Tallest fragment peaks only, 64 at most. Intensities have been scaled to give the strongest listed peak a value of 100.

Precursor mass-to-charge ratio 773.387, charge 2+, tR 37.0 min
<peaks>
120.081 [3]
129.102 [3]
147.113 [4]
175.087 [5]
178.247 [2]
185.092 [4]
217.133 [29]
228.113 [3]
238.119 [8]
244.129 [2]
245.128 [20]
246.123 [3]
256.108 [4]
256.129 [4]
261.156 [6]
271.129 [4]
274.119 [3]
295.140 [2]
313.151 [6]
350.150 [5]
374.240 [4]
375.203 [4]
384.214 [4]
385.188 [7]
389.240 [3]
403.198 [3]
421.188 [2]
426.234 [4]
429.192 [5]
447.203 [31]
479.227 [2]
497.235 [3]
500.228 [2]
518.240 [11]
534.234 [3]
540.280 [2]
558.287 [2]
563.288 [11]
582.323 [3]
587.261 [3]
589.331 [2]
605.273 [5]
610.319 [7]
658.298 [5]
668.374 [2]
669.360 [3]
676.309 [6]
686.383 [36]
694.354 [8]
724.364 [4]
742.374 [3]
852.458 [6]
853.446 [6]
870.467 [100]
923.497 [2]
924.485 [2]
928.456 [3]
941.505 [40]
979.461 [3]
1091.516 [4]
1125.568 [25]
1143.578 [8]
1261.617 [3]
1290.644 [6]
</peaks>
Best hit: ASPFW(+15.99)APSPSQLNK
Confidence: 90%
Mods: oxidation on W5
Elemental formula: C71H104N18O21
Calculated mass: 1544.7623 Da
Interpreted peaks:
<peaks>
120.081 [3] immonium F
129.102 [3] y1-H2O
147.113 [4] y1
175.087 [5] n/a
178.247 [2] n/a
185.092 [4] internal SP
217.133 [29] internal PF-CO
228.113 [3] n/a
238.119 [8] b3-H2O
244.129 [2] y2-NH3
245.128 [20] internal PF
246.123 [3] internal W(+15.99)A-CO
256.108 [4] n/a
256.129 [4] b3
261.156 [6] y2
271.129 [4] n/a
274.119 [3] internal W(+15.99)A
295.140 [2] internal PSQ-H2O
313.151 [6] internal PSQ
350.150 [5] internal FW(+15.99)
374.240 [4] y3
375.203 [4] a4
384.214 [4] n/a
385.188 [7] b4-H2O
389.240 [3] n/a
403.198 [3] b4
421.188 [2] internal FW(+15.99)A
426.234 [4] internal PSQL
429.192 [5] n/a
447.203 [31] internal PFW(+15.99)
479.227 [2] n/a
497.235 [3] internal PSPSQ
500.228 [2] n/a
518.240 [11] internal PFW(+15.99)A
534.234 [3] internal SPFW(+15.99)
540.280 [2] internal PSQLN
558.287 [2] n/a
563.288 [11] y10-H2O++
582.323 [3] n/a
587.261 [3] b5-H2O
589.331 [2] y5
605.273 [5] b5
610.319 [7] internal PSPSQL
658.298 [5] b6-H2O
668.374 [2] y6-H2O
669.360 [3] y6-NH3
676.309 [6] b6
686.383 [36] y6
694.354 [8] y12++
724.364 [4] n/a
742.374 [3] n/a
852.458 [6] y8-H2O
853.446 [6] y8-NH3
870.467 [100] y8
923.497 [2] y9-H2O
924.485 [2] y9-NH3
928.456 [3] n/a
941.505 [40] y9
979.461 [3] n/a
1091.516 [4] n/a
1125.568 [25] y10-H2O
1143.578 [8] y10
1261.617 [3] n/a
1290.644 [6] y11
</peaks>

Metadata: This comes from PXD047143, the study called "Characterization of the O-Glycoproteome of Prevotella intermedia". Origin (species): Prevotella intermedia ATCC 25611 = DSM 20706. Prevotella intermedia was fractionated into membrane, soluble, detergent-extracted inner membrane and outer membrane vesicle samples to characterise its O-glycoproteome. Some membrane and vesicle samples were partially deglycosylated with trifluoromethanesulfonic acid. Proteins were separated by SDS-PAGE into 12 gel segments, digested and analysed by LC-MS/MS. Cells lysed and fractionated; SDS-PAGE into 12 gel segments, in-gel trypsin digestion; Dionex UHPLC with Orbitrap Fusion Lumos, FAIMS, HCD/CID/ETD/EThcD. The sample: strain: ATCC 25611. The peptides result from digestion with trypsin. Instrument used: Orbitrap Fusion Lumos.